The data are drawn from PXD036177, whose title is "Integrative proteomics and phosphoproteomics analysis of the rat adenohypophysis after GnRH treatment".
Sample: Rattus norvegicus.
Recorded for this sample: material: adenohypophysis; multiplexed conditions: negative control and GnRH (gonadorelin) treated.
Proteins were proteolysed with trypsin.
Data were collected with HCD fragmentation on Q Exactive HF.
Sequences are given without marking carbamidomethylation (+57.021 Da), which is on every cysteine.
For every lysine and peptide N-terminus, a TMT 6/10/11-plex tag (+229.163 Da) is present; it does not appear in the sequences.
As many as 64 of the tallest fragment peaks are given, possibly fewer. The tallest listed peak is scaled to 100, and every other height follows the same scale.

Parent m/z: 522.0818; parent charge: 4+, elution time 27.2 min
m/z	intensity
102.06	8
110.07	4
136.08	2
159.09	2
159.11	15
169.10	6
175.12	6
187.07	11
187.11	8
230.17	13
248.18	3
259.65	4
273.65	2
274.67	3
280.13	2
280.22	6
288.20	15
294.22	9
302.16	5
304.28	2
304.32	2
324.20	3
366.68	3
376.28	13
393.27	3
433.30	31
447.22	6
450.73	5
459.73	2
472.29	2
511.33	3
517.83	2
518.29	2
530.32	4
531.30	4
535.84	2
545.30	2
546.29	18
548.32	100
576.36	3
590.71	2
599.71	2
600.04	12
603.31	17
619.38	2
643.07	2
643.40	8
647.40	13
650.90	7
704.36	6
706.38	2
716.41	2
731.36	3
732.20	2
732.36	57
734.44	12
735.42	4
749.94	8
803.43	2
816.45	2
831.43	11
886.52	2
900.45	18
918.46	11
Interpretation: KPTPSTLKAGELR
Confidence: 90%
PTMs: only the fixed ones; Share of listed intensity explained: 16%; Protein match: Collagen type IV alpha 1 chain (Col4a1, F1MA59); Position in protein: 1644-1656; Protein's organism: Rattus norvegicus; Precursor neutral mass: 2084.298 Da; Residues whose order the peaks leave open: P2-T3, P4-T6, L7-K8, A9-E11
Fragment assignments:
- imm(E), 102.06
- y1, 175.12
- whole tag, 230.17
- y2, 288.20
- b1 2+, 294.22
- b3 2+, 393.27
- precursor-NH3 4+, 517.83
- b6 2+, 535.84
- y5, 545.30
- b11 3+, 600.04
- y10 2+, 650.90
- y12 2+, 749.94